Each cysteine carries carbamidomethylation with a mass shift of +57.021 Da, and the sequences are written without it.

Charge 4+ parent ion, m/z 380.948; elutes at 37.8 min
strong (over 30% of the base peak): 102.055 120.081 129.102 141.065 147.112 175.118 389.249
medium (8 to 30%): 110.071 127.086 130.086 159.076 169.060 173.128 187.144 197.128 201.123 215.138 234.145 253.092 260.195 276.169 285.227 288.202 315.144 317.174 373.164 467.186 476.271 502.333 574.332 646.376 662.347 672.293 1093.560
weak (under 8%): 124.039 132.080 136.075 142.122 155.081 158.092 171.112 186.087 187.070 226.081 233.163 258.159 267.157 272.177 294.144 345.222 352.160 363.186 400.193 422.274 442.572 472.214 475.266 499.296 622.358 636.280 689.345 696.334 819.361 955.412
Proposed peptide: ANEIDRAEAEFKK
ID confidence: high, 90%
Not ruled out: n/a
PTMs: none; Chemical formula: C65H105N19O23; Cleavages seen: 6 of 12
Interpreted peaks: 129.102 (y1-H2O), 120.081 (imm. F), 147.112 (y1), 102.055 (imm. E), 130.086 (y1-NH3), 1093.560 (y9), 169.060 (b2-NH3), 422.274 (y3), 186.087 (b2), 158.092 (a2), 267.157 (y4-H2O++), 622.358 (y5), 363.186 (y12++++)
Probable co-eluting peptide: DVHDPAITIR, 3+, precursor 379.54. Ions: 175.118 (y1), 288.202 (y2), 352.160 (b3), 389.249 (y3), 467.186 (b4), 502.333 (y4)

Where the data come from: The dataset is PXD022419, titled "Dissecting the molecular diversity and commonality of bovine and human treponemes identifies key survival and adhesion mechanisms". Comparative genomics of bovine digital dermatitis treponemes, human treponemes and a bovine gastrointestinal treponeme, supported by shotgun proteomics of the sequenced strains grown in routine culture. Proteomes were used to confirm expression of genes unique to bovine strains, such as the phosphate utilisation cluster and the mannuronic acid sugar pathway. The sample: material: cell pellet. The enzyme used for digestion was trypsin. Spectra from Q Exactive.